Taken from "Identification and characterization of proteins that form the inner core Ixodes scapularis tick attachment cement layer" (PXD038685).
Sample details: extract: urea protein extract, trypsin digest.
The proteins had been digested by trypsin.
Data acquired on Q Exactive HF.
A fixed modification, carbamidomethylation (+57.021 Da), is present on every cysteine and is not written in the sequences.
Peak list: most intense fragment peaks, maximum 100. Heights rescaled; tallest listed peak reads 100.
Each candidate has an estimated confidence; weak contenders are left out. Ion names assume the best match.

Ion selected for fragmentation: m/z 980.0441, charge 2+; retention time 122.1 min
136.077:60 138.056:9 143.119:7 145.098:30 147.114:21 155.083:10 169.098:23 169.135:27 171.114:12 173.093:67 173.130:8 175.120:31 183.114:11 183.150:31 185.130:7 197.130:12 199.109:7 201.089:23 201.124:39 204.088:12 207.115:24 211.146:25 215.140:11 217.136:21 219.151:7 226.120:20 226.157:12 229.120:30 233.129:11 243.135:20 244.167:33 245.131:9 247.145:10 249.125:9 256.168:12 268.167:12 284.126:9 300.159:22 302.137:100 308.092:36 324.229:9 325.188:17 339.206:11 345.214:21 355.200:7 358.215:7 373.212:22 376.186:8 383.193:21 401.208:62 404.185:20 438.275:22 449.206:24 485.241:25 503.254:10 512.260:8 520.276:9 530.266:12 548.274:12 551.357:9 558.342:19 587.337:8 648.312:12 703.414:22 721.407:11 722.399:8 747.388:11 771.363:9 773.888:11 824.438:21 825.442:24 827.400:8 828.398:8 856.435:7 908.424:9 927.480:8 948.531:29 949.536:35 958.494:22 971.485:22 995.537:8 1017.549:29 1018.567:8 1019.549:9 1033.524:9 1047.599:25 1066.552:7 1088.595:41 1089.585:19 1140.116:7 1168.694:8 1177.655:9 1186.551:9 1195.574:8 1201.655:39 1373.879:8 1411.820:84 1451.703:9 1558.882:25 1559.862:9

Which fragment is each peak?
a2 145.098; y1 147.114; b2-H2O 155.083; b2 173.093; y2-H2O 226.157; y2 244.167; b3-H2O 284.126; internal-AEV 300.159; b3 302.137; internal-PLL 324.229; y3 345.214; internal-FPL 358.215; a4 373.212; internal-EVF 376.186; b4-H2O 383.193; b4 401.208; a5 520.276; b5-H2O 530.266; b5 548.274; y5 587.337; y9 1017.549; y10 1088.595; y11 1201.655; y13 1411.820; y14 1558.882

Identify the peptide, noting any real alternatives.
TAEVFPLLASTELELTPK
Certainty: confident